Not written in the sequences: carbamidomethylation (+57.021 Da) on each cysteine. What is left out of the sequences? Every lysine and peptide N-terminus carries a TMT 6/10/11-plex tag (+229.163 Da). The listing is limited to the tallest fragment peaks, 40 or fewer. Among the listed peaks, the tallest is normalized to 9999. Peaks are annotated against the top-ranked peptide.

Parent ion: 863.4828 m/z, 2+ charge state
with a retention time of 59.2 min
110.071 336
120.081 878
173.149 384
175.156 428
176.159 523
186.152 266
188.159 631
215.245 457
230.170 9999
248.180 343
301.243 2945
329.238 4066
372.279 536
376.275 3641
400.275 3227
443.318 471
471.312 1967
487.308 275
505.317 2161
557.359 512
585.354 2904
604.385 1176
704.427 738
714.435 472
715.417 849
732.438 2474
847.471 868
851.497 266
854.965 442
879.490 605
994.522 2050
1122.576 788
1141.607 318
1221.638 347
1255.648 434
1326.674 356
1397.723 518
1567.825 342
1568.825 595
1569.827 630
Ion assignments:
376.275  y(1) +K
505.317  y(2) +E
604.385  y(3) +V
847.471  y(5) +DQ
1141.607  y(7) +FF
1255.648  y(8) +N
1326.674  y(9) +A
1397.723  y(10) +A
329.238  b(1) +V
400.275  b(2) +A
471.312  b(3) +A
585.354  b(4) +N
879.490  b(6) +FF
994.522  b(7) +D
1122.576  b(8) +Q
1221.638  b(9) +V
487.308  y(2)-18
714.435  y(4)-18
715.417  y(4)-17
301.243  a(1)
372.279  a(2)
443.318  a(3)
557.359  a(4)
851.497  a(6)
854.965  parent-17^2+
120.081  Imm-F
230.170  tag ion
Likeliest peptide: VAANFFDQVEK
Conf.: 99%
Alternative assignments: nothing close
PTMs: only the fixed ones; Calculated mass: 1724.9503 Da; Precursor error: +0.4 ppm; Intensity explained: 84%; Cleavages seen: 9 of 10; Measured neutral mass: 1724.951 Da; Order taken from the database: none

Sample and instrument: The digesting enzyme was trypsin.